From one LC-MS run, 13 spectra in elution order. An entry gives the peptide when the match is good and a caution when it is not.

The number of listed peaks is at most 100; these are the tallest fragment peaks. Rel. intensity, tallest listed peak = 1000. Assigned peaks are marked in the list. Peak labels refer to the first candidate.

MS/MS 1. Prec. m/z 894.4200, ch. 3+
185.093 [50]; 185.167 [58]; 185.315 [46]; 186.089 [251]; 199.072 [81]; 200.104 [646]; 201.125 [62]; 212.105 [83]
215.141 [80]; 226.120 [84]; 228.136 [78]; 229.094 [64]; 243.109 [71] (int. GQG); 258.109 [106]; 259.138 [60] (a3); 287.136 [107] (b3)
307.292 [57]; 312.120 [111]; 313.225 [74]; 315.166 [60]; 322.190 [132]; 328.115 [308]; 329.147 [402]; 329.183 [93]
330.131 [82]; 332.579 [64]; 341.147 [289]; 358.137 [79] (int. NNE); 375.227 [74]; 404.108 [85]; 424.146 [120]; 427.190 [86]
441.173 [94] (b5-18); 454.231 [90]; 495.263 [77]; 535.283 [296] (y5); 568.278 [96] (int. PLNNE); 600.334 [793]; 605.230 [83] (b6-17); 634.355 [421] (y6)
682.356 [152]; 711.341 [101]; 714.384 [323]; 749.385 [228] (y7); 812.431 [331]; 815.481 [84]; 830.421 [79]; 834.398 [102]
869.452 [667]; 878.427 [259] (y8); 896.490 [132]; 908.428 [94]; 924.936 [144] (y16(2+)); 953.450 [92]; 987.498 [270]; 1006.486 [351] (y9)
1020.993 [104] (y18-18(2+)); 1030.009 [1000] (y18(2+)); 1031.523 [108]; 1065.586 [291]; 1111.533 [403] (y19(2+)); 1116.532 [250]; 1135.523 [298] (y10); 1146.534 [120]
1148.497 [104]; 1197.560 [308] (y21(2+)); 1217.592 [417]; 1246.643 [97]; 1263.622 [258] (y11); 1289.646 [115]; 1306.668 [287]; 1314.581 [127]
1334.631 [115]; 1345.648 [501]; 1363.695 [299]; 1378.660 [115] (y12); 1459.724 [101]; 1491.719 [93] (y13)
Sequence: TGQGDYPLNNELDKEQEDVASTTR picked at isotope +1
Estimated confidence: 90%
Modified residues: none

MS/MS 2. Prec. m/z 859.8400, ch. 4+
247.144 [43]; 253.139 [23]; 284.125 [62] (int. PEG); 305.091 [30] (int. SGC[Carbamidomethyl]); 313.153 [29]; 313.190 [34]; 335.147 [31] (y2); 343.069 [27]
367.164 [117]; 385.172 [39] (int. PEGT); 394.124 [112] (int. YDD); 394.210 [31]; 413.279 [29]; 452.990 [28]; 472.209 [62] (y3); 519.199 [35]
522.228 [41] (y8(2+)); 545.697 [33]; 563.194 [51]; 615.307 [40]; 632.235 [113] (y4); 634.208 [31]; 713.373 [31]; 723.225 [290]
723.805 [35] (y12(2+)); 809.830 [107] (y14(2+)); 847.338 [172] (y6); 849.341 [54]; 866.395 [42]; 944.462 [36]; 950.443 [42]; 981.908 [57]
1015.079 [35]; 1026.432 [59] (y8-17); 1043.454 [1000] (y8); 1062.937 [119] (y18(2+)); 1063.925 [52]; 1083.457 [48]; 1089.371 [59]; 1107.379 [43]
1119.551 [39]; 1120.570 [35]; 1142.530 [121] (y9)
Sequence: [Acetyl]-M[Oxidation]DGC[Carbamidomethyl]FC[Carbamidomethyl]PEGTVYDDIGDSGC[Carbamidomethyl]VPVSQC[Carbamidomethyl]HC[Carbamidomethyl]R
Estimated confidence: 90%
Modified residues: acetylation on the N-terminus, oxidation on M1, carbamidomethylation on C4, carbamidomethylation on C6, carbamidomethylation on C20, carbamidomethylation on C26 and carbamidomethylation on C28

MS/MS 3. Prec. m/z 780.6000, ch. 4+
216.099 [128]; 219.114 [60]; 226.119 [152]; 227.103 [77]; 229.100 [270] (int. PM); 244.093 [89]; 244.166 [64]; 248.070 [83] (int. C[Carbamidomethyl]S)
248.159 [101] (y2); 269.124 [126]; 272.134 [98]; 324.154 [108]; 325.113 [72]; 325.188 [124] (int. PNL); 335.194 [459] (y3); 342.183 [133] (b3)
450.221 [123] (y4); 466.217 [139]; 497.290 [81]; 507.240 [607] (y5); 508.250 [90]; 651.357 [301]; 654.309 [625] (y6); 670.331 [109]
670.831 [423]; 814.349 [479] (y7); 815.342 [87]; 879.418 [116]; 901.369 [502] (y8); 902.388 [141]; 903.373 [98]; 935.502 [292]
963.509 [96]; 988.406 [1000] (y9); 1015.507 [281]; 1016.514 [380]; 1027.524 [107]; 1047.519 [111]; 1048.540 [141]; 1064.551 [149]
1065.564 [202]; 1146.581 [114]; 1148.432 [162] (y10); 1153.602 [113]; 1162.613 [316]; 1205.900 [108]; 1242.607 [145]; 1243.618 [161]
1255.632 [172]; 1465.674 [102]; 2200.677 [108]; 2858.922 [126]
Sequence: LPMPNLKDELHHSGWN[Deamidated]TC[Carbamidomethyl]SSC[Carbamidomethyl]FGDSTK
Estimated confidence: 45%
Alternatives: LPMPN[Deamidated]LKDELHHSGWNTC[Carbamidomethyl]SSC[Carbamidomethyl]FGDSTK (prob. 40%)

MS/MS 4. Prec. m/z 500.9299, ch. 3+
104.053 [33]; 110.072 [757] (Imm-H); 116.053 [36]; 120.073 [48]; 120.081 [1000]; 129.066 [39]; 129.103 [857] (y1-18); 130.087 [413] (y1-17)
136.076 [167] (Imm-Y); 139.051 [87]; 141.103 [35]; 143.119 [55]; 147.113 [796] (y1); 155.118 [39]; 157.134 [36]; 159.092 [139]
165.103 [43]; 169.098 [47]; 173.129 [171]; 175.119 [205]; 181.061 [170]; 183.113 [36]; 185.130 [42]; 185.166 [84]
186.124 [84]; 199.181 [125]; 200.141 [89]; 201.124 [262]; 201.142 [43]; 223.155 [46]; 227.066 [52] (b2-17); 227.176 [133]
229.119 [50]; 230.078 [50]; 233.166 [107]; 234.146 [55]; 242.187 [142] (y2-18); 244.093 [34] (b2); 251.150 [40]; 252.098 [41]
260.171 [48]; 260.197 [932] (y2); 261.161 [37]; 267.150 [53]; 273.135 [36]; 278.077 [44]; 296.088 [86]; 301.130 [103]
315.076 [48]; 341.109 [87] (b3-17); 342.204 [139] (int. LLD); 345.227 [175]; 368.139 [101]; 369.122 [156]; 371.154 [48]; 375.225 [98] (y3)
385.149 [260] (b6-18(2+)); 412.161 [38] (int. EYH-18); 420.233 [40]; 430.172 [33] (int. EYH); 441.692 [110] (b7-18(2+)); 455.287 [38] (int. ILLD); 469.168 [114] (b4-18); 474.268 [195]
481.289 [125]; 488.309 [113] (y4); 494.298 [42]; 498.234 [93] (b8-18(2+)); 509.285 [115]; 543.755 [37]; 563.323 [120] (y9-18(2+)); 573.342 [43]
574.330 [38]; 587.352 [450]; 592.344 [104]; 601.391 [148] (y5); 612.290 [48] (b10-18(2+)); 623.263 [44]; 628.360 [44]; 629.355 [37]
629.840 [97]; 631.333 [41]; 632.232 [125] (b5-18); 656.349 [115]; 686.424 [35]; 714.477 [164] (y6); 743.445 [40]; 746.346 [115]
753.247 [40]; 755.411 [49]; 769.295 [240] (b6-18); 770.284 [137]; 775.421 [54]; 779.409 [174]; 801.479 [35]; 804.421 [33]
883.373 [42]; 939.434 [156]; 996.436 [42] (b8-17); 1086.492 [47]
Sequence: QN[Deamidated]NEYHILLDIK
Estimated confidence: 90%
Modified residues: deamidation on N2

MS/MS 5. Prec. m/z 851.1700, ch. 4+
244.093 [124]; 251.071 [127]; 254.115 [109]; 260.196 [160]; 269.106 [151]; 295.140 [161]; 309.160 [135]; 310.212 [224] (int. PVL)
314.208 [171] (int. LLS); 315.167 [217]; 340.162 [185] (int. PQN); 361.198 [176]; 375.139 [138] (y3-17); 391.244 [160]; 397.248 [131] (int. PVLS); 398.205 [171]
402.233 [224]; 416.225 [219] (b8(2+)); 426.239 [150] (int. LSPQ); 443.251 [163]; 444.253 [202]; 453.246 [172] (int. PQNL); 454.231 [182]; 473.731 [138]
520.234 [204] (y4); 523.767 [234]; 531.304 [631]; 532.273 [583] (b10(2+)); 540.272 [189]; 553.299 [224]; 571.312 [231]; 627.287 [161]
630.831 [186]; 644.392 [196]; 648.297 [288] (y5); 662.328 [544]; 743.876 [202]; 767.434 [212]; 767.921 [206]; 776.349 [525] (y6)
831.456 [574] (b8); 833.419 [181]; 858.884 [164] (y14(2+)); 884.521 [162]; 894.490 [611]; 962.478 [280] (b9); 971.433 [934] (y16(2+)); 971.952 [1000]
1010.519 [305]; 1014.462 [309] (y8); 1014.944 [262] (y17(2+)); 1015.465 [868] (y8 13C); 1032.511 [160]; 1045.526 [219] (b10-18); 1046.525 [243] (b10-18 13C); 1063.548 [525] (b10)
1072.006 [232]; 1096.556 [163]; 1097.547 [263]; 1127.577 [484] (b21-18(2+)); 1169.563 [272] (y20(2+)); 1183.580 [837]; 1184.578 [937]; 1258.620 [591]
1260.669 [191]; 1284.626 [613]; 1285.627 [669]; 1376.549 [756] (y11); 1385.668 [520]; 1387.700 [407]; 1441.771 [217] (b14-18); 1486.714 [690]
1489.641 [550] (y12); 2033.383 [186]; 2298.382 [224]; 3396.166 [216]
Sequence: VSIHSLGHMTPVLSPQNLLSC[Carbamidomethyl]DTHQQQGC[Carbamidomethyl]R picked at isotope +1
Estimated confidence: 85%
Modified residues: carbamidomethylation on C21 and carbamidomethylation on C29

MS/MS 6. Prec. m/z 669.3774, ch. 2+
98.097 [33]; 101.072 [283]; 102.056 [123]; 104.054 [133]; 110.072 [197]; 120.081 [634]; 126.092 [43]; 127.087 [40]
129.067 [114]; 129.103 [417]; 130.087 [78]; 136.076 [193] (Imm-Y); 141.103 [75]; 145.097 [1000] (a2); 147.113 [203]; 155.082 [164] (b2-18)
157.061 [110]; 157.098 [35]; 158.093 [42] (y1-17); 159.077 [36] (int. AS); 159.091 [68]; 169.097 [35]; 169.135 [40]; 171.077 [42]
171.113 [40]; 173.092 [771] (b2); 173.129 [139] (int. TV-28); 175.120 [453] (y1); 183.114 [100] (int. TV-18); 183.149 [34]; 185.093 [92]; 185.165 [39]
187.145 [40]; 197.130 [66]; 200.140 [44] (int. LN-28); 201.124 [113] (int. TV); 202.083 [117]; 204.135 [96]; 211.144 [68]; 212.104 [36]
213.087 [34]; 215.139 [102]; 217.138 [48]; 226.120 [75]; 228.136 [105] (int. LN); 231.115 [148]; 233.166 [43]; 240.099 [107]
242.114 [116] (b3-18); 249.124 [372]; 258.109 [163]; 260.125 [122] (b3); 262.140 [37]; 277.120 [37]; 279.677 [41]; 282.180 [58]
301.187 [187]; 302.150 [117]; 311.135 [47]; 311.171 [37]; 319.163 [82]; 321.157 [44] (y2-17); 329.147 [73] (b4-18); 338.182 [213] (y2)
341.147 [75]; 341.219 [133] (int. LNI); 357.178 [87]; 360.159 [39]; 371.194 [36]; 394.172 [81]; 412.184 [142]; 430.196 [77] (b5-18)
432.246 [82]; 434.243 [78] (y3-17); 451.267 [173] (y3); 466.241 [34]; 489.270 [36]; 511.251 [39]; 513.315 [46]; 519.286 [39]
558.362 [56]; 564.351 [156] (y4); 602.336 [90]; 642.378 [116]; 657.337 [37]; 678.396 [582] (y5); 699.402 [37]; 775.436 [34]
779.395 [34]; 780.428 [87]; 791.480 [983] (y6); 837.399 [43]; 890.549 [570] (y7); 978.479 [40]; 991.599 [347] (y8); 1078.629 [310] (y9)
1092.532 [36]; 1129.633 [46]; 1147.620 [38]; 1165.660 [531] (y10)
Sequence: TASSTVLNILYR
Estimated confidence: 99%
Modified residues: none

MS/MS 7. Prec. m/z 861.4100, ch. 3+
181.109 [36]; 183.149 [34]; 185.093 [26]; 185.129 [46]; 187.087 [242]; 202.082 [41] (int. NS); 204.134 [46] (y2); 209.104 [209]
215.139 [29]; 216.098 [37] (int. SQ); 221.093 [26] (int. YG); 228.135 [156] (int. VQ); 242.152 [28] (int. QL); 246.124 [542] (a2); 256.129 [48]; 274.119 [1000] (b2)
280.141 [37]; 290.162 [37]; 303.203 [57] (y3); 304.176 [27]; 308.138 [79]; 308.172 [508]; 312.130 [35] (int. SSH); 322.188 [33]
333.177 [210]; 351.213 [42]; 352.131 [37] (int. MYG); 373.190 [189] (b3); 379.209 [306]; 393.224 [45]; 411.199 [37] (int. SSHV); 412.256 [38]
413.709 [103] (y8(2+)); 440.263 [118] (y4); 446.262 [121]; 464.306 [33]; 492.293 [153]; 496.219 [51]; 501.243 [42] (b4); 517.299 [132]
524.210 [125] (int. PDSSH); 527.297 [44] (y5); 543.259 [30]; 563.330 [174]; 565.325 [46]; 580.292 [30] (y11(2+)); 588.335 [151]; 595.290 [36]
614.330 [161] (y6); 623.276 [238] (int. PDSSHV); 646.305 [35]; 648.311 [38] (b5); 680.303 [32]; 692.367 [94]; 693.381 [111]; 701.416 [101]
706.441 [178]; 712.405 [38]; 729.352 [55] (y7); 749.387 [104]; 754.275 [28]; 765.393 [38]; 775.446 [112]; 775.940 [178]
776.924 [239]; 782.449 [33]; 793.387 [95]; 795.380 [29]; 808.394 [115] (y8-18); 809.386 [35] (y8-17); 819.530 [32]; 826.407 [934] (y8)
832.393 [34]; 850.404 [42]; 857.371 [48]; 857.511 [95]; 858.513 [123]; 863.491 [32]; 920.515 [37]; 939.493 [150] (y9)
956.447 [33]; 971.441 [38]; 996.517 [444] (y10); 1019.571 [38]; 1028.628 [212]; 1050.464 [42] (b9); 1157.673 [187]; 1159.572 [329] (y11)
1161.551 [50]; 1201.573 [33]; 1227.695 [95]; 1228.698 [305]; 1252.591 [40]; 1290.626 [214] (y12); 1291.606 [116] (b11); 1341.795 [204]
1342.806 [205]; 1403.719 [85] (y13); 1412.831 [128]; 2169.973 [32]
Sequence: SWVQFNSNSQLMYGLPDSSHVGK picked at isotope +1
Estimated confidence: 85%
Modified residues: none

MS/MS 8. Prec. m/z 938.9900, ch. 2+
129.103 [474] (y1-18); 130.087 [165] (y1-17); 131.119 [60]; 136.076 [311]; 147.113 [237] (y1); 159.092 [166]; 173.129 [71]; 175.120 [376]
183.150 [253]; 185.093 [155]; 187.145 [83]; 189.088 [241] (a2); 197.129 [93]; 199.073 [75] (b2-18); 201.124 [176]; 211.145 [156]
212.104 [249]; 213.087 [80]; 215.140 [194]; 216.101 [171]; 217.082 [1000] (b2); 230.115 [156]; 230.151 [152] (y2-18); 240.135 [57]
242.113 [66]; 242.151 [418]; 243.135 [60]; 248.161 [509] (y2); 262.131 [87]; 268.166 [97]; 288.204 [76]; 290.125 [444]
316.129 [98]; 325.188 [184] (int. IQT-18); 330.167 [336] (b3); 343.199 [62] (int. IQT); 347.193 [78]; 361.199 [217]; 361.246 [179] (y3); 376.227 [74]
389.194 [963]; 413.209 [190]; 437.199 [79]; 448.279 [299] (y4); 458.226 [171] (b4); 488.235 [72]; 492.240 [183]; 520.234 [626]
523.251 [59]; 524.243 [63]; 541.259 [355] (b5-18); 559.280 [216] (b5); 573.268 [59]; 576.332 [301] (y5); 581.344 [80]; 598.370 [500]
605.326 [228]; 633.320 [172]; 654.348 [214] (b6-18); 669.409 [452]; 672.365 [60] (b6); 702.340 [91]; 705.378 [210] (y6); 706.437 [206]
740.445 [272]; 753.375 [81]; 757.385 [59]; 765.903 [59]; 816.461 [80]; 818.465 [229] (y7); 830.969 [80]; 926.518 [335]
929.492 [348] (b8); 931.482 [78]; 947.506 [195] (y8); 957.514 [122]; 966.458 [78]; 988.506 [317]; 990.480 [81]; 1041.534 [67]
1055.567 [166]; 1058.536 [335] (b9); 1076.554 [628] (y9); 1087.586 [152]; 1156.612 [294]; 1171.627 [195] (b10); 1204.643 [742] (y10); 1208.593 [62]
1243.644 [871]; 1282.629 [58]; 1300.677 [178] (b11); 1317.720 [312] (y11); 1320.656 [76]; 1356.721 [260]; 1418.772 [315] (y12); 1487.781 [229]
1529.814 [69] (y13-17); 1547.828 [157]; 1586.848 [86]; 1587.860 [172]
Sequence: SEIQTLKEEIEQSLTK picked at isotope +1
Estimated confidence: 90%
Modified residues: none

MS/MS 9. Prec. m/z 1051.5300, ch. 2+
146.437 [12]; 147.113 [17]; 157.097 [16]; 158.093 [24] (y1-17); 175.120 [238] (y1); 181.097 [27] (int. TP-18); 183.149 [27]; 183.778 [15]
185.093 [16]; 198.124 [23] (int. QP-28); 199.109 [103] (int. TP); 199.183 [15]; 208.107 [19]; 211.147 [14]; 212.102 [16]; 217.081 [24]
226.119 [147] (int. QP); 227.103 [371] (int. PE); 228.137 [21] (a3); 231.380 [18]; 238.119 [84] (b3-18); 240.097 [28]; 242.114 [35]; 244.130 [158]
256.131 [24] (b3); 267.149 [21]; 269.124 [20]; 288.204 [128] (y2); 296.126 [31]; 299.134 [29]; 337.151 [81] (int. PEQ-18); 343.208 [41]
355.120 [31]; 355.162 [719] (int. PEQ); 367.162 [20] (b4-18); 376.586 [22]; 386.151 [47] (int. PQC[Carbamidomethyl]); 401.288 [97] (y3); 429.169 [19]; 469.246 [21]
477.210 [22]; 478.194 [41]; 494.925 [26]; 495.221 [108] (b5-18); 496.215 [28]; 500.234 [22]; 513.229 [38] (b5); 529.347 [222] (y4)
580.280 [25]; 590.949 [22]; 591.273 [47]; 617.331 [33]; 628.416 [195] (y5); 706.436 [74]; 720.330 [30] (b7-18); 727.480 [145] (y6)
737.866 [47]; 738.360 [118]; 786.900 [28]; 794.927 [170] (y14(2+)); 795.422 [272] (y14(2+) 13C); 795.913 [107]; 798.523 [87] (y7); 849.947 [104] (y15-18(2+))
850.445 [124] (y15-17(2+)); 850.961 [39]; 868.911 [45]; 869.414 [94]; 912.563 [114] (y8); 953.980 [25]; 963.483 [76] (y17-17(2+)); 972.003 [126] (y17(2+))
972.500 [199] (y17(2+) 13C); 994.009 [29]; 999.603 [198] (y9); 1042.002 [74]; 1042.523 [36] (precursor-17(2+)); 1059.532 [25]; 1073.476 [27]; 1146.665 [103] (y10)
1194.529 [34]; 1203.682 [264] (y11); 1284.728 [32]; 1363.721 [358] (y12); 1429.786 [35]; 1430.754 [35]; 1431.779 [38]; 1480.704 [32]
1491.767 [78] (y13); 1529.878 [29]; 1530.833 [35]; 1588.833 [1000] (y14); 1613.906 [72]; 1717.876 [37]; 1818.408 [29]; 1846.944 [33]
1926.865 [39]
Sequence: GTPEQPQC[Carbamidomethyl]GFSNAVVQILR picked at isotope +1
Estimated confidence: 90%
Modified residues: carbamidomethylation on C8

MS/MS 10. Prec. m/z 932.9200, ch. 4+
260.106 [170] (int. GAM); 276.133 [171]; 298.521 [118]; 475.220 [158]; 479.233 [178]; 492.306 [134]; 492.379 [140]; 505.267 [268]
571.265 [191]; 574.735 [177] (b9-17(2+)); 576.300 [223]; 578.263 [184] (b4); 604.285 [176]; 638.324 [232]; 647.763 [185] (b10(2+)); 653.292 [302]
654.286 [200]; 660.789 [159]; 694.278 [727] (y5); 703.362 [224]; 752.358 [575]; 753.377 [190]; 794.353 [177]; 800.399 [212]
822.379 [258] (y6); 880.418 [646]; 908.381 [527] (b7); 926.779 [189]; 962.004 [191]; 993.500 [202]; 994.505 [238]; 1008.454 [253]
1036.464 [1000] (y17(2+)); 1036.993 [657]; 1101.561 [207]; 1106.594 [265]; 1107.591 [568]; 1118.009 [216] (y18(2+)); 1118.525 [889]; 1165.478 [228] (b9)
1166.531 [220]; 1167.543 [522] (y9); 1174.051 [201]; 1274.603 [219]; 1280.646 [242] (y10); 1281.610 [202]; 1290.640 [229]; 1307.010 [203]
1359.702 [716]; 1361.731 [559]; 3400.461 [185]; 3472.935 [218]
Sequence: ERYEDSQQEEAQYGAMFQEQLMTLKEEC[Carbamidomethyl]EK picked at isotope +1
Estimated confidence: 70%
Alternatives: ERYEDSQQEEAQYGAMFQ[Deamidated]EQLMTLKEEC[Carbamidomethyl]EK (prob. 10%); ERYEDSQQEEAQYGAMFQEQ[Deamidated]LMTLKEEC[Carbamidomethyl]EK (prob. 10%)

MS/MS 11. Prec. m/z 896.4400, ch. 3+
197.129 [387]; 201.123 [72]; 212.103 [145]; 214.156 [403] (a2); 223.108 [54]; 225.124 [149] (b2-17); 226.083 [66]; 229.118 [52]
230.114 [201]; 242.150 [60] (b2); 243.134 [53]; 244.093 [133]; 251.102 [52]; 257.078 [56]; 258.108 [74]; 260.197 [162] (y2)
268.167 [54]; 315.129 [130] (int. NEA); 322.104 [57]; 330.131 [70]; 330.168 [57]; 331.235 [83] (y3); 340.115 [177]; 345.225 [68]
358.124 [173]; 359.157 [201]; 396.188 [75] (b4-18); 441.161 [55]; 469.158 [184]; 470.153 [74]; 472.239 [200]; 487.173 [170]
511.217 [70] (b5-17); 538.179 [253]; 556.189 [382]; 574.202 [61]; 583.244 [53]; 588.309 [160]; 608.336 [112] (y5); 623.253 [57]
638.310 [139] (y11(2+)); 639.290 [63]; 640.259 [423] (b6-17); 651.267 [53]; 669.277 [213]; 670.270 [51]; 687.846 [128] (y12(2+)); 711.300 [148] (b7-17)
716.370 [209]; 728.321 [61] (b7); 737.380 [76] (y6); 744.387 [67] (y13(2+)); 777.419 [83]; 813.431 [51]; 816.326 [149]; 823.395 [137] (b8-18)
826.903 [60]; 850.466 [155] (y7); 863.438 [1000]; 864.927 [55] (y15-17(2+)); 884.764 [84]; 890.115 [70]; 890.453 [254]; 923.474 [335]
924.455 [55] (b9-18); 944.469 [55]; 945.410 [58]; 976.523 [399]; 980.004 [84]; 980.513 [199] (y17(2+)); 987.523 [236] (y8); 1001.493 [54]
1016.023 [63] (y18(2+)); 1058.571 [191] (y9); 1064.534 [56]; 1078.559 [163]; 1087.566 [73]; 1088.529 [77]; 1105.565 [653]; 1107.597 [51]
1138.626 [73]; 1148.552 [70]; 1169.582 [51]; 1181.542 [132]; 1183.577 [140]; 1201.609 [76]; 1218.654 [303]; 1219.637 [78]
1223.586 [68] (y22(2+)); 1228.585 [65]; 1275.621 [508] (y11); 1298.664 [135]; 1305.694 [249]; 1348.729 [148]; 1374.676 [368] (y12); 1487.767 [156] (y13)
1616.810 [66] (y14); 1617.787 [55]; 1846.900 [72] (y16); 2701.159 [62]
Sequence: QLGDNEAITQ[Deamidated]EIVGC[Carbamidomethyl]AHLENYALK
Estimated confidence: 65%
Alternatives: QLGDNEAITQEIVGC[Carbamidomethyl]AHLENYALK picked at isotope +1 (prob. 30%)

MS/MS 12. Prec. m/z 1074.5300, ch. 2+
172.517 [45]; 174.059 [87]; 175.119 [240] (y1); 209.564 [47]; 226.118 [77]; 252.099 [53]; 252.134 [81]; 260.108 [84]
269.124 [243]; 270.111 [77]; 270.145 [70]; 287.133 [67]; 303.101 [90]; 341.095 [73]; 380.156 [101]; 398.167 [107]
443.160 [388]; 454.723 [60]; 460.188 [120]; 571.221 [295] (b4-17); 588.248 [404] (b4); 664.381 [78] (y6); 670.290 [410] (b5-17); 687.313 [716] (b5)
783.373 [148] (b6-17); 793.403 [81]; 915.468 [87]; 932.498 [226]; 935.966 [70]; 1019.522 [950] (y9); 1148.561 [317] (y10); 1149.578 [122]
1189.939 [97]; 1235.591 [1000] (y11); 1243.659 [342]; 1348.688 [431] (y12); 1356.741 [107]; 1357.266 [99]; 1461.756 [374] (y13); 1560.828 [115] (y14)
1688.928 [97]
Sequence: [Carbamyl]-MERQVLLSEPEEAAALYR
Estimated confidence: 90%
Modified residues: carbamylation on the N-terminus

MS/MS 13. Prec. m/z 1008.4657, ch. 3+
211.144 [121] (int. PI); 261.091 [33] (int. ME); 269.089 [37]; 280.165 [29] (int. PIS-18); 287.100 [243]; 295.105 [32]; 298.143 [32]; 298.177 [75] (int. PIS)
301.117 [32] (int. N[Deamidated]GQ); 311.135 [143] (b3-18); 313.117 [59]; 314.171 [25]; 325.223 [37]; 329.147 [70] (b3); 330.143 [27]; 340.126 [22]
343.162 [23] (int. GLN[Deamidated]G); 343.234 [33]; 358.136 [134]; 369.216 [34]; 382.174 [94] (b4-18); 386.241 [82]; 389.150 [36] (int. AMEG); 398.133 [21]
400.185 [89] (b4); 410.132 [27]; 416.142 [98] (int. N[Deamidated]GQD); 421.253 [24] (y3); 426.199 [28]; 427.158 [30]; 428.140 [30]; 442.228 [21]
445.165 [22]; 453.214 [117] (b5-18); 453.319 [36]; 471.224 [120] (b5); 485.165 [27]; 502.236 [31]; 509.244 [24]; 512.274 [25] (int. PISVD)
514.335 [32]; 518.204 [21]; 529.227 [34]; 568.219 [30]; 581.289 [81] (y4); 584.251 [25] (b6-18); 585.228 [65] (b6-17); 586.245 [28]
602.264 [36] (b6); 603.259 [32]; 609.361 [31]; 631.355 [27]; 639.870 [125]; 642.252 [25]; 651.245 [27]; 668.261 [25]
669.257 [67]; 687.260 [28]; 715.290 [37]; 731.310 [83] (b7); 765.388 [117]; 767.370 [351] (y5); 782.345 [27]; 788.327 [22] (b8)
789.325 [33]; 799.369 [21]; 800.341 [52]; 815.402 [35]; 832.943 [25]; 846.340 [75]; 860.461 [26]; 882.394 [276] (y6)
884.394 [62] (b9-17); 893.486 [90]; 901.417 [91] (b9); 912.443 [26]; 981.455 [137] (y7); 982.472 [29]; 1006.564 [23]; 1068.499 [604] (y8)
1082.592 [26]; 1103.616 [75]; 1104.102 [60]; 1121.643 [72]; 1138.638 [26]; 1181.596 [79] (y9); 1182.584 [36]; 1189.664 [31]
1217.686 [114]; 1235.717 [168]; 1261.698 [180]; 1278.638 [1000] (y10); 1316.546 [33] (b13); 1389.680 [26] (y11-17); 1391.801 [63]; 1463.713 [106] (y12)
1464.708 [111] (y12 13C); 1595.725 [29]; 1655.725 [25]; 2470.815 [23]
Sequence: EAQAAMEGLN[Deamidated]GQDLMGQPISVDWC[Carbamidomethyl]FVR
Estimated confidence: 80%
Alternatives: EAQAAMEGLNGQ[Deamidated]DLMGQPISVDWC[Carbamidomethyl]FVR (prob. 10%)

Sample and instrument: The sample originates from Homo sapiens. Recorded for this sample: material: colon mucosa biopsy (sigmoid); clinical group: ulcerative colitis (non-inflamed tissue); method: nanoLC C18, Q Exactive Plus, positive DDA, label-free. Proteins were proteolysed with trypsin. Fragment ions were generated by HCD.